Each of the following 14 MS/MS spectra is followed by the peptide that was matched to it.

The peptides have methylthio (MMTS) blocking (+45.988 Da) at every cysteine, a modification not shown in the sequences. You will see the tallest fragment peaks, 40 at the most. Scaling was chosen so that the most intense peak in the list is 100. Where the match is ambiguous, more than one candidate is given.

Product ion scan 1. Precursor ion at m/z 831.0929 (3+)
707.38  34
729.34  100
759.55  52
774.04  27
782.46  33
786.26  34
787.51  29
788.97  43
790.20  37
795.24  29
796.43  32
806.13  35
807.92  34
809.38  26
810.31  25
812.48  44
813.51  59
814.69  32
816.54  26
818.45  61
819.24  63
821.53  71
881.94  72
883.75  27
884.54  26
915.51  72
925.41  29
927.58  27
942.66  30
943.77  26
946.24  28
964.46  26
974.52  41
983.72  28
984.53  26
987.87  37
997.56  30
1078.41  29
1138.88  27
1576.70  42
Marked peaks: 729.34 is y6; 915.51 is y7; 1078.41 is y8; 759.55 is y12++; 1138.88 is y19++; 974.52 is b9; 707.38 is b13++; 1576.70 is b14; 788.97 is b14++; 881.94 is b15++
Putative peptide: ITPASFVEEPTQLYWPTIENR (probable)

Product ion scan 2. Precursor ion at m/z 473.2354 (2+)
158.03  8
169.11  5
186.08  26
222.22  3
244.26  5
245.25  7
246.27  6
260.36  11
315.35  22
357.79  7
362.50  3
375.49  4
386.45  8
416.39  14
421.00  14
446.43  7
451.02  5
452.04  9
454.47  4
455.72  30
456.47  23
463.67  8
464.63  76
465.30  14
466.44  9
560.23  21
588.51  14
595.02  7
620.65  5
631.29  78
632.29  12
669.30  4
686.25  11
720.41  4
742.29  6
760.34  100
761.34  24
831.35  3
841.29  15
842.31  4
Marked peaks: 260.36 is y2; 446.43 is y4; 560.23 is y5; 631.29 is y6; 760.34 is y7; 831.35 is y8; 416.39 is y8++; 186.08 is b2; 315.35 is b3; 686.25 is b7; 742.29 is y7-H2O; 169.11 is b2-NH3; 669.30 is b7-NH3; 158.03 is a2; 464.63 is precursor-H2O++; 632.29 is y6 M+1; 761.34 is y7 M+1
Putative peptide: NAEANADLK (secure)

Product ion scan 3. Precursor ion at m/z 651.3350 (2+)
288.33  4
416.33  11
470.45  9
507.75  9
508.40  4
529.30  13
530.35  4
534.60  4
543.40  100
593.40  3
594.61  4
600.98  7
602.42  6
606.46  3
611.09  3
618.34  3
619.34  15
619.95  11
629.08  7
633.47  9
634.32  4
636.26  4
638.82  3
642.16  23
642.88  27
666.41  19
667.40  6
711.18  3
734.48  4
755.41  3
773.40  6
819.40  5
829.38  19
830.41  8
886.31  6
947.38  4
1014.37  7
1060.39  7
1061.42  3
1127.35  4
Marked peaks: 416.33 is y3; 529.30 is y4; 666.41 is y5; 829.38 is y6; 543.40 is y9++; 600.98 is y10++; 636.26 is b6; 773.40 is b7; 886.31 is b8; 1127.35 is b10; 618.34 is b6-H2O; 619.34 is b6-NH3; 755.41 is b7-H2O; 507.75 is y8++ or b9++; 642.16 is precursor-H2O++; 530.35 is y4 M+1; 667.40 is y5 M+1; 830.41 is y6 M+1
Putative peptide: TDAGQYHLQLR (secure)

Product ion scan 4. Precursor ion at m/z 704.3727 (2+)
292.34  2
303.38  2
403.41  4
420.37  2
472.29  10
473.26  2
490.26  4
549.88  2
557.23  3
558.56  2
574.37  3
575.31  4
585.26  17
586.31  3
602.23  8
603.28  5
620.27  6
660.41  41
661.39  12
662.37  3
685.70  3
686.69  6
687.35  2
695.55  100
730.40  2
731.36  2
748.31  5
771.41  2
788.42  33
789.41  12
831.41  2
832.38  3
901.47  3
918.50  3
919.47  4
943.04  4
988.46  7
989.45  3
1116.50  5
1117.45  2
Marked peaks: 660.41 is y5; 788.42 is y6; 901.47 is y7; 988.46 is y8; 1116.50 is y9; 620.27 is b5; 748.31 is b6; 771.41 is y6-NH3; 490.26 is b4-NH3; 602.23 is b5-H2O; 730.40 is b6-H2O; 695.55 is precursor-H2O++; 661.39 is y5 M+1; 789.41 is y6 M+1; 989.45 is y8 M+1; 1117.45 is y9 M+1
Putative peptide: QYQSIQPFLQR (secure)

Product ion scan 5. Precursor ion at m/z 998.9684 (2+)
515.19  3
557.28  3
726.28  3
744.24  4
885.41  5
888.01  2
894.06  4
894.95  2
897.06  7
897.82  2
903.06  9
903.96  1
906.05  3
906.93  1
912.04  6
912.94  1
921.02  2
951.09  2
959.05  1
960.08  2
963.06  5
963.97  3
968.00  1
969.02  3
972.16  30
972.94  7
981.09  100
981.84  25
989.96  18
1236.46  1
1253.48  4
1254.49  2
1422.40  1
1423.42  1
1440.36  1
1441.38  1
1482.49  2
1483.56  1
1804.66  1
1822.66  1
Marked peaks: 557.28 is y4; 885.41 is y7; 1253.48 is y10; 906.05 is y16++; 515.19 is b5; 744.24 is b8; 912.04 is b17++; 897.06 is y16-H2O++; 726.28 is b8-H2O; 903.06 is b17-H2O++; 989.96 is precursor-H2O++; 1254.49 is y10 M+1
Putative peptide: ADRGDGGDRPDRGDRPER (probable)

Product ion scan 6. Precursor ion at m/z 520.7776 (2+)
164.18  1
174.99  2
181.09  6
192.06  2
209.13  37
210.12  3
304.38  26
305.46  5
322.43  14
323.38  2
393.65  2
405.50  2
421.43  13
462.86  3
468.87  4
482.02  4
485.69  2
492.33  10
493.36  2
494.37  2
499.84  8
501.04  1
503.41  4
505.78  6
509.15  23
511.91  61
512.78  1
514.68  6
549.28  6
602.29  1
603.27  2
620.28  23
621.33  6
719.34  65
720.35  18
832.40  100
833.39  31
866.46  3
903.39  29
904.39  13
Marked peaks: 492.33 is y4; 620.28 is y5; 719.34 is y6; 832.40 is y7; 903.39 is y8; 209.13 is b2; 322.43 is b3; 421.43 is b4; 549.28 is b5; 866.46 is b8; 602.29 is y5-H2O; 192.06 is b2-NH3; 181.09 is a2; 304.38 is y2 or b3-H2O; 511.91 is precursor-H2O++; 493.36 is y4 M+1; 621.33 is y5 M+1; 833.39 is y7 M+1; 904.39 is y8 M+1
Putative peptide: HAIVQSTER (secure)

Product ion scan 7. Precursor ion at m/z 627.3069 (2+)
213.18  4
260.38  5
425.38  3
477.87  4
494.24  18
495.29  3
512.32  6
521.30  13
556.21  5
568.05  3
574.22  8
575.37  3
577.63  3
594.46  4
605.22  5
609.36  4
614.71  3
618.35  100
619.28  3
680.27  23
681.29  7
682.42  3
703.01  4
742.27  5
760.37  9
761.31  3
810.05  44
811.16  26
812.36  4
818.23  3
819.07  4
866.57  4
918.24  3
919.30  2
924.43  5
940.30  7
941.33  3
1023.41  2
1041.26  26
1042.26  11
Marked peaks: 494.24 is y4; 680.27 is y6; 940.30 is y8; 1041.26 is y9; 521.30 is y9++; 213.18 is b2; 574.22 is b5; 760.37 is b7; 605.22 is y5-H2O; 1023.41 is y9-H2O; 425.38 is b4-H2O; 556.21 is b5-H2O; 742.27 is b7-H2O; 618.35 is precursor-H2O++; 495.29 is y4 M+1; 575.37 is b5 M+1; 681.29 is y6 M+1; 761.31 is b7 M+1; 941.33 is y8 M+1; 1042.26 is y9 M+1
Putative peptide: VLTEMGEPYSK (secure)

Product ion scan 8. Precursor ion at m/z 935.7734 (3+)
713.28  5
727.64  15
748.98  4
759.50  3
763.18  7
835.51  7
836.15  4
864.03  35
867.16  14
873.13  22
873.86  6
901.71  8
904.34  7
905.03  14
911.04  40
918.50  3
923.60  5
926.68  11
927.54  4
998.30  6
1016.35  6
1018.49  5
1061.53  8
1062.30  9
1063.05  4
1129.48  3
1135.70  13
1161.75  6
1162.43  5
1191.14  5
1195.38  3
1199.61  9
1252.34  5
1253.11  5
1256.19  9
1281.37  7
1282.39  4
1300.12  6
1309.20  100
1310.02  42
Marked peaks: 1061.53 is y10; 1281.37 is y12; 904.34 is y17++; 1018.49 is y19++; 1062.30 is y20++; 1135.70 is y21++; 1199.61 is y22++; 1256.19 is y23++; 998.30 is b8; 713.28 is b12++; 1252.34 is b22++; 1309.20 is b23++; 911.04 is b24+++; 864.03 is b15-H2O++; 867.16 is b7-H2O or b23-H2O+++; 873.13 is b15++ or b23+++; 1282.39 is y12 M+1
Putative peptide: MYIQFSDLPSKDVGYDGSTFHDLLG (secure)

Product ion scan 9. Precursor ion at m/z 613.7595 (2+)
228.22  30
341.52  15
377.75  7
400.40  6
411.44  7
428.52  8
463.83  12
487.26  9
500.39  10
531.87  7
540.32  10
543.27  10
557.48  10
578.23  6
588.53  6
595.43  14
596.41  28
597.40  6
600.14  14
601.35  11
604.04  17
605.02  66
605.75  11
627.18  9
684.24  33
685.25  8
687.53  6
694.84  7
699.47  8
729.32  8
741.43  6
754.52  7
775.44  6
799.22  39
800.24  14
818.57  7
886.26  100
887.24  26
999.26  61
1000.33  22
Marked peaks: 540.32 is y4; 627.18 is y5; 684.24 is y6; 799.22 is y7; 886.26 is y8; 999.26 is y9; 500.39 is y9++; 557.48 is y10++; 228.22 is b2; 543.27 is b5; 600.14 is b6; 687.53 is b7; 411.44 is b4-NH3; 605.02 is precursor-H2O++; 685.25 is y6 M+1; 800.24 is y7 M+1; 887.24 is y8 M+1; 1000.33 is y9 M+1
Putative peptide: INISDGSCSER (secure)

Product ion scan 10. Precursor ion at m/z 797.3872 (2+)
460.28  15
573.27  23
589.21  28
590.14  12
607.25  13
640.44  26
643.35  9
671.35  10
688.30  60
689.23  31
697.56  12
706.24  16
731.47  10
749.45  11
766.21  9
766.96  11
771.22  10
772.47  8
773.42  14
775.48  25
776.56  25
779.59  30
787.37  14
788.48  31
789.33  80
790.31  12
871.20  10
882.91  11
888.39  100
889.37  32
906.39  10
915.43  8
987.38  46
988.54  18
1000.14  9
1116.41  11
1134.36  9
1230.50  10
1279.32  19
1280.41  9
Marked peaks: 460.28 is y4; 573.27 is y5; 688.30 is y6; 789.33 is y7; 888.39 is y8; 987.38 is y9; 697.56 is y12++; 607.25 is b5; 706.24 is b6; 906.39 is b8; 1134.36 is b10; 671.35 is y6-NH3; 589.21 is b5-H2O; 787.37 is b7-H2O; 1116.41 is b10-H2O or y10; 1230.50 is y11 or b11-H2O; 788.48 is precursor-H2O++; 689.23 is y6 M+1; 790.31 is y7 M+1; 889.37 is y8 M+1; 988.54 is y9 M+1
Putative peptide: EAYNEVVTDLNQAK (secure)

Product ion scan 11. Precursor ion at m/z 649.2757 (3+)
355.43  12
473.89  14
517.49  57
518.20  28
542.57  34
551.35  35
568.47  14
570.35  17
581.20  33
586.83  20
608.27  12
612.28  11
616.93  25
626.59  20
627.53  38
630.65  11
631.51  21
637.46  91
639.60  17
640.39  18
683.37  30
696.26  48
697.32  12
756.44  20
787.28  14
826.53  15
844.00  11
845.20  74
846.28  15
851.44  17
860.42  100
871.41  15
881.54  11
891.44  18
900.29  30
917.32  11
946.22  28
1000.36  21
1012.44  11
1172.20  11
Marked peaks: 581.20 is y5; 696.26 is y6; 845.20 is y7; 946.22 is y8; 473.89 is y8++; 570.35 is b5; 756.44 is b6; 871.41 is b7; 1000.36 is b8; 551.35 is b9++; 683.37 is b11++; 900.29 is b15++; 586.83 is y10-H2O++; 787.28 is y13-H2O++; 844.00 is y14-H2O++; 616.93 is b10-H2O++; 891.44 is b15-H2O++; 697.32 is y6 M+1; 846.28 is y7 M+1
Putative peptide: KILNTWDETCDGCVEK (secure)

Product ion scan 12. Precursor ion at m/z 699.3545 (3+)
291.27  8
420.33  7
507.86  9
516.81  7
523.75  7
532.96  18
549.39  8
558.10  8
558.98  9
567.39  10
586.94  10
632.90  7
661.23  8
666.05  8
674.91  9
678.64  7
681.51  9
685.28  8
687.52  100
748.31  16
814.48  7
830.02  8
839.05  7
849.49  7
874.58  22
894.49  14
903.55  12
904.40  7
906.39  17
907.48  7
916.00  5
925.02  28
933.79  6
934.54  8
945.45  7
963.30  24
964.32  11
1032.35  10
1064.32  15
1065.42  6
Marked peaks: 661.23 is y6; 748.31 is y7; 849.49 is y8; 906.39 is y9; 963.30 is y10; 1064.32 is y11; 933.79 is y19++; 685.28 is b7; 814.48 is b8; 1032.35 is b10; 516.81 is b10++; 567.39 is b11++; 674.91 is b14++; 839.05 is b17++; 903.55 is b18++; 945.45 is y10-H2O; 523.75 is y11-H2O++; 632.90 is y13-H2O++; 925.02 is y19-H2O++; 507.86 is b10-H2O++; 586.94 is b12-H2O++; 830.02 is b17-H2O++; 894.49 is b18-H2O++; 532.96 is y11++ or y5; 558.10 is b11-H2O++ or a6; 907.48 is y9 M+1; 964.32 is y10 M+1; 1065.42 is y11 M+1
Putative peptide: TKTPTGVEFATGGTSQIESGK (secure)

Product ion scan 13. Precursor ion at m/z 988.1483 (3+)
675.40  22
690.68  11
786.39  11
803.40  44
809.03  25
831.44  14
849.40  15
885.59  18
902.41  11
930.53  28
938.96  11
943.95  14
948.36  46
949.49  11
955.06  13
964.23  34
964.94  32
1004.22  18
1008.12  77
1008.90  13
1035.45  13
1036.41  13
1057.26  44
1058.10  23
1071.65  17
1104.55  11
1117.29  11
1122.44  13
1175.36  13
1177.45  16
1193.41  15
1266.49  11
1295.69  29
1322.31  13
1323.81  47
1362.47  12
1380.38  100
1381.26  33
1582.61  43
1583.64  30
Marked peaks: 675.40 is y6; 803.40 is y7; 902.41 is y8; 1117.29 is y10; 1266.49 is y11; 690.68 is y12++; 885.59 is y15++; 964.23 is y17++; 1008.12 is y18++; 1057.26 is y19++; 1295.69 is y23++; 849.40 is b8; 948.36 is b9; 1035.45 is b10; 1122.44 is b11; 1193.41 is b12; 1582.61 is b15; 1323.81 is b24++; 786.39 is y7-NH3; 1362.47 is y12-H2O; 831.44 is b8-H2O; 1175.36 is b12-H2O; 1071.65 is b20-H2O++; 1380.38 is y12 or b25++; 949.49 is b9 M+1; 1583.64 is b15 M+1
Putative peptide: SSVVFDTLVSSAEFINCQSVQMQVLGK (secure)

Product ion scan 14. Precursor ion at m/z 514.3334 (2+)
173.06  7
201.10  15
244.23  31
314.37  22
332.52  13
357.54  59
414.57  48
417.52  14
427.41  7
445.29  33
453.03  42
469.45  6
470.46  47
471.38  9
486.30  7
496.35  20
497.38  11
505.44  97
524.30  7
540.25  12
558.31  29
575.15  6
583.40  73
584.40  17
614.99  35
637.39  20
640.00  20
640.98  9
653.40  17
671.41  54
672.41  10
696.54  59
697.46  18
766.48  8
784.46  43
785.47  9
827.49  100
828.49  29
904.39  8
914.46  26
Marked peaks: 244.23 is y2; 470.46 is y4; 583.40 is y5; 696.54 is y6; 827.49 is y7; 414.57 is y7++; 914.46 is y8; 201.10 is b2; 445.29 is b4; 558.31 is b5; 671.41 is b6; 784.46 is b7; 427.41 is b4-H2O; 540.25 is b5-H2O; 653.40 is b6-H2O; 766.48 is b7-H2O; 173.06 is a2; 505.44 is precursor-H2O++; 471.38 is y4 M+1; 584.40 is y5 M+1; 672.41 is b6 M+1; 697.46 is y6 M+1; 785.47 is b7 M+1; 828.49 is y7 M+1
Putative peptide: LSMLIILPK (secure)

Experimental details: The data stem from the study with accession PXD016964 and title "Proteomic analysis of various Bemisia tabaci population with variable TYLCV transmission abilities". Sample source (organism): Bemisia tabaci. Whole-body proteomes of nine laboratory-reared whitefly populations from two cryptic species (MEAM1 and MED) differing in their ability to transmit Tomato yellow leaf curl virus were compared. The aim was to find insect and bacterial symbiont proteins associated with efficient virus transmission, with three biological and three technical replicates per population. Conditions of this sample: material: whole adult insects; medium: cotton seedlings. The digest was prepared with trypsin. For these measurements the instrument was LTQ Orbitrap Velos. Expect fragment mass errors of up to 0.5 m/z.